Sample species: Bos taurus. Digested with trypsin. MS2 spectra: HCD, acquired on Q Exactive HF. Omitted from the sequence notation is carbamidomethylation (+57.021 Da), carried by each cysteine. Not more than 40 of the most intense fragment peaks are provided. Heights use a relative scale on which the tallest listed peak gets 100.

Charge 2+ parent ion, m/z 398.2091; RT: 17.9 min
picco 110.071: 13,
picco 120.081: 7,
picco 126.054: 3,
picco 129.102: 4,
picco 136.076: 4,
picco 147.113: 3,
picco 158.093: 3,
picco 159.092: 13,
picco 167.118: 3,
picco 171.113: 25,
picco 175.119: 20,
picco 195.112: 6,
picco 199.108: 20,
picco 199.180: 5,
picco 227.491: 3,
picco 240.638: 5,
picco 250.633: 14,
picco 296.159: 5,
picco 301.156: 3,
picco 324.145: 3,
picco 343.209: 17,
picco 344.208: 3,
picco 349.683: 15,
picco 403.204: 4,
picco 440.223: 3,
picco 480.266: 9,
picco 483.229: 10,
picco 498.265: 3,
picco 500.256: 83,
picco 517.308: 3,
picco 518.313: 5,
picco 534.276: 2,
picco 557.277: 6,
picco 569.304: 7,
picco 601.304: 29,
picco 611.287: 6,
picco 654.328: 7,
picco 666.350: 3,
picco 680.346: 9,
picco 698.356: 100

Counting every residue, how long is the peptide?
7 residues long.

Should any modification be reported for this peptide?
No.

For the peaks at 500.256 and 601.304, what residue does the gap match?
Peak-to-peak difference 101.048; matches threonine (T), residue mass 101.048.

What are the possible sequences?
PPTPNNR
ID confidence: 98%

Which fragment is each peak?
| m/z | ion |
|---|---|
| 698.356 | y6 |
| 500.256 | y4 |
| 601.304 | y5 |
| 171.113 | int(PT-CO) |
| 199.108 | int(PT) |
| 175.119 | y1 |
| 349.683 | y6++ |
| 250.633 | y4++ |
| 483.229 | y4-NH3 |
| 680.346 | y6-H2O |
| 195.112 | b2 |
| 296.159 | b3 |
| 403.204 | y3 |
| 158.093 | y1-NH3 |
| 167.118 | a2 |
| 301.156 | y5++ |